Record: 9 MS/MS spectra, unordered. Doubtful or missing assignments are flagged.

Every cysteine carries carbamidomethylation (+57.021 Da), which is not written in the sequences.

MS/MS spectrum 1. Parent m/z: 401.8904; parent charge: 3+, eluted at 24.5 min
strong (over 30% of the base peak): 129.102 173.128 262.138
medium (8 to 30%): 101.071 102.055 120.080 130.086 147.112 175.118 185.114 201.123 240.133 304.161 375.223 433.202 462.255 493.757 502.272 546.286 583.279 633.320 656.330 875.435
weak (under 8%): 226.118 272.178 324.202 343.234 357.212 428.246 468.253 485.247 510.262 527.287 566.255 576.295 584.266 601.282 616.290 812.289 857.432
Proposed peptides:
#1 TVKELGNSLDK | 0.99
Chemical formula: C51H90N14O19
Matched intensity: 64%
Bond coverage: 8 of 10
Organism: Homo sapiens
Fragment assignments:
y1: 147.11
y2: 262.14
y3: 375.22
y4: 462.26
y5: 576.30
y6: 633.32
y8: 875.44
y9++: 502.27
b2: 201.12
y1-H2O: 129.10
y1-NH3: 130.09
y3-H2O: 357.21
y6-NH3: 616.29
y8-H2O: 857.43
y9-NH3++: 493.76
a2: 173.13
int(KELG): 428.25
imm E: 102.06

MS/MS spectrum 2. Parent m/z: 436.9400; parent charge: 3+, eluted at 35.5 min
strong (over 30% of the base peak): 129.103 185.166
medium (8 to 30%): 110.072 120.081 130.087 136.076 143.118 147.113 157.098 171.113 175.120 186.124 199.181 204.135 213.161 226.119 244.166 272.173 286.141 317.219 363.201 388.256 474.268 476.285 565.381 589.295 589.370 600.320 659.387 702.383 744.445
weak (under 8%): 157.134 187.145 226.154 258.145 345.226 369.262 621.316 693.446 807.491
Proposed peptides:
#1 LVRPVQN[Deamidated]LALGK | 0.70
#2 LVRPVQNLALGK picked at isotope +1 | 0.20
#3 LVRPVQ[Deamidated]NLALGK | 0.05
Organism: Homo sapiens
Fragment assignments (top candidate):
y1: 147.11
y2: 204.14
y3: 317.22
y4: 388.26
b2: 213.16
b3: 369.26
b5: 565.38
b6: 693.45
y1-H2O: 129.10
y1-NH3: 130.09
y2-H2O: 186.12
a2: 185.17

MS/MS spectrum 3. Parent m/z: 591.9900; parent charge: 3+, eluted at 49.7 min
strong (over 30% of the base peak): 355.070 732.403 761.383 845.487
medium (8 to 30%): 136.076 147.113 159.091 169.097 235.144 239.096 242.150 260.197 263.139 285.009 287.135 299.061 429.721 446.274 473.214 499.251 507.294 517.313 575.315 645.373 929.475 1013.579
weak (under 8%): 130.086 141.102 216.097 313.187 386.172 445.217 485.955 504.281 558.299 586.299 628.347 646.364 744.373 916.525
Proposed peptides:
#1 YVLQAADPAISQAWIK | 0.99
Chemical formula: C83H128N20O23
Matched intensity: 68%
Bond coverage: 12 of 15
Organism: Homo sapiens
Fragment assignments:
y1: 147.11
y2: 260.20
y3: 446.27
y4: 517.31
y5: 645.37
y6: 732.40
y7: 845.49
y8: 916.53
y9: 1013.58
y9++: 507.29
b2: 263.14
b4: 504.28
b5: 575.32
b7: 761.38
b9: 929.48
y1-NH3: 130.09
b6-H2O: 628.35
a2: 235.14
int(PA-CO): 141.10
int(PA): 169.10
int(SQ): 216.10
int(LQ): 242.15
int(SQA): 287.14
int(LQA): 313.19
int(SQAW): 473.21
imm Y: 136.08
imm W: 159.09

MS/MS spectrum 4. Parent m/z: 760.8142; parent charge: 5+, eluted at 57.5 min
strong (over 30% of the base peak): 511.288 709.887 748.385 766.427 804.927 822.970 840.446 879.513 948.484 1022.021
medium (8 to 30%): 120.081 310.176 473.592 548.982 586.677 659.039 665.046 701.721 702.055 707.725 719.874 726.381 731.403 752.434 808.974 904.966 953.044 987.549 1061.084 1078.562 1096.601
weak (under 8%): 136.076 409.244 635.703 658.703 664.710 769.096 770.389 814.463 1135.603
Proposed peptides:
#1 GRERRVFLFEQIIIFSEALGGGVRGGTQPGYVYK | 0.90
Chemical formula: C174H271N49O47
Matched intensity: 91%
Bond coverage: 13 of 33
Organism: Homo sapiens
Fragment assignments:
y2: 310.18
y3: 409.24
y6: 726.38
y14++: 719.87
y15++: 748.39
y16++: 804.93
y17++: 840.45
y18++: 904.97
y19++: 948.48
y20++: 1022.02
y21++: 1078.56
b11++: 709.89
b11+++: 473.59
b12++: 766.43
b12+++: 511.29
b13++: 822.97
b13+++: 548.98
b14++: 879.51
b14+++: 586.68
b15++: 953.04
b15+++: 635.70
b16+++: 664.71
b17++: 1061.08
b17+++: 707.73
b18++: 1096.60
b18+++: 731.40
b19+++: 769.10
b13-NH3++: 814.46
b16-H2O++: 987.55
imm F: 120.08
imm Y: 136.08
b16+++ iso1: 665.05

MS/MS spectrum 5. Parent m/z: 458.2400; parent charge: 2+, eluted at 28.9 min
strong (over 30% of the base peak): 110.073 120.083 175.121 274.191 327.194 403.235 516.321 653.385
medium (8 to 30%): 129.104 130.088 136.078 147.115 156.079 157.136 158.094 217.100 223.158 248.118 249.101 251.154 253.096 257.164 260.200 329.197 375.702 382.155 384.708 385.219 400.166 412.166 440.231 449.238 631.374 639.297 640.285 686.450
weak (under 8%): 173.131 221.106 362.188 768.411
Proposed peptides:
#1 FDHLEVR | 0.50
#2 FDHIEVR | 0.50
Fragment assignments (top candidate):
y1: 175.12
y2: 274.19
y3: 403.24
y4: 516.32
y5: 653.39
y5++: 327.19
y6: 768.41
y6++: 384.71
b3: 400.17
y1-NH3: 158.09
y2-NH3: 257.16
y6-H2O++: 375.70
b3-H2O: 382.16
precursor-H2O++: 449.24
int(HL-CO): 223.16
int(HL): 251.15
int(DH): 253.10
imm H: 110.07
imm F: 120.08

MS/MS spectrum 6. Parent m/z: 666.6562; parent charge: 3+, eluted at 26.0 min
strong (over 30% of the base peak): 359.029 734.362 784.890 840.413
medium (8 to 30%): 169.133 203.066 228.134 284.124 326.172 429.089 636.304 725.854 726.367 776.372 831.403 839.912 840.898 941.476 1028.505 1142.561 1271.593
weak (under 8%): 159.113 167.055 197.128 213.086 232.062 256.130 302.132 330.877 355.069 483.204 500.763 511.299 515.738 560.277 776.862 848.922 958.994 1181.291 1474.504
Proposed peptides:
#1 N[Deamidated]SVQTPVENSTNSQHQVK | 0.99
Chemical formula: C81H132N26O33
Matched intensity: 71%
Bond coverage: 9 of 17
Organism: Homo sapiens
Fragment assignments:
y4: 511.30
y8: 941.48
y9: 1028.51
y10: 1142.56
y11: 1271.59
y11++: 636.30
y13++: 734.36
y14++: 784.89
y15++: 848.92
b2: 203.07
b3: 302.13
y13-NH3++: 725.85
y14-NH3++: 776.37
y15-H2O++: 839.91
y15-NH3++: 840.41
b3-H2O: 284.12
int(PV-CO): 169.13
int(PV): 197.13
int(VQ): 228.13
int(PVE): 326.17

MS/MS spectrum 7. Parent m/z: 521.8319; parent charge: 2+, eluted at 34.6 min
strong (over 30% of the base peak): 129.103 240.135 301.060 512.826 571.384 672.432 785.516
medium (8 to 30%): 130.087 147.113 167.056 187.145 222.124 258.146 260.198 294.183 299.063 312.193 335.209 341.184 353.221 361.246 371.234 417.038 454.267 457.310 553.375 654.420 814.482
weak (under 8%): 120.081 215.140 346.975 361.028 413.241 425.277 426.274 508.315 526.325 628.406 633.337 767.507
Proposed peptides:
#1 EKITPLTLK | 0.99
Chemical formula: C48H87N11O14
Matched intensity: 79%
Bond coverage: 7 of 8
Organism: Homo sapiens
Fragment assignments:
y1: 147.11
y2: 260.20
y3: 361.25
y5: 571.38
y6: 672.43
y7: 785.52
y8++: 457.31
b2: 258.15
b3: 371.23
y1-H2O: 129.10
y1-NH3: 130.09
y5-H2O: 553.38
y6-H2O: 654.42
y7-H2O: 767.51
b2-H2O: 240.14
b3-H2O: 353.22
b4-H2O: 454.27
precursor-H2O++: 512.83
int(IT-CO): 187.15
int(IT): 215.14
int(ITP-H2O): 294.18
int(ITP): 312.19
int(TPLT): 413.24
int(ITPL): 425.28

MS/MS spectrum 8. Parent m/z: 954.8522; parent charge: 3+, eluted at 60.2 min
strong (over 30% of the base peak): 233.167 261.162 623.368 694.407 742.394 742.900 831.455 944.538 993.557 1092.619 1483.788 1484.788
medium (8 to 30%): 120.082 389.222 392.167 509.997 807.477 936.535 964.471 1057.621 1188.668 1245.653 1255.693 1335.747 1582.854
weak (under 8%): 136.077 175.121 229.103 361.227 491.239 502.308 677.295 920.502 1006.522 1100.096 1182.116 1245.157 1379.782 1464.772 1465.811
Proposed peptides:
#1 FLIGAYSGLTSGLVPMYVGEIAPTHLR | 0.99
Chemical formula: C133H208N32O36S
Matched intensity: 68%
Bond coverage: 13 of 26
Organism: Homo sapiens
Fragment assignments:
y1: 175.12
y5: 623.37
y6: 694.41
y8: 936.54
y9: 993.56
y10: 1092.62
y11: 1255.69
y13: 1483.79
y13++: 742.39
y14: 1582.85
y17++: 920.50
y24++: 1245.16
b2: 261.16
b5: 502.31
b14: 1379.78
a2: 233.17
int(PM): 229.10
int(PMY): 392.17
int(VPMY): 491.24
imm F: 120.08
imm Y: 136.08
y13++ iso1: 742.90
y24++ iso1: 1245.65
y13 iso1: 1484.79

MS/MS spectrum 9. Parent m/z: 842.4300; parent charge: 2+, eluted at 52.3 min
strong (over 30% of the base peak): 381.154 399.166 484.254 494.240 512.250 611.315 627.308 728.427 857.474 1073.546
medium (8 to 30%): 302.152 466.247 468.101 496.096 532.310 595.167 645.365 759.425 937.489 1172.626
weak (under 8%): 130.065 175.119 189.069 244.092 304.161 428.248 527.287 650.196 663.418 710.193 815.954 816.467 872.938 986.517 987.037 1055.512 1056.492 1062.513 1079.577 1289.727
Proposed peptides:
#1 [Gln->pyro-Glu]-QWTLVSEEPVTNGLK | 0.99
Chemical formula: C76H118N18O25
Matched intensity: 67%
Bond coverage: 7 of 14
Organism: Homo sapiens
Fragment assignments:
y5: 532.31
y7: 728.43
y8: 857.47
y9: 986.52
y10: 1073.55
y11: 1172.63
b3: 399.17
b4: 512.25
b5: 611.32
b3-H2O: 381.15
b4-H2O: 494.24
a4: 484.25

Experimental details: Sampled organism(s): Homo sapiens. The digest was prepared with trypsin. MS/MS fragmentation: HCD.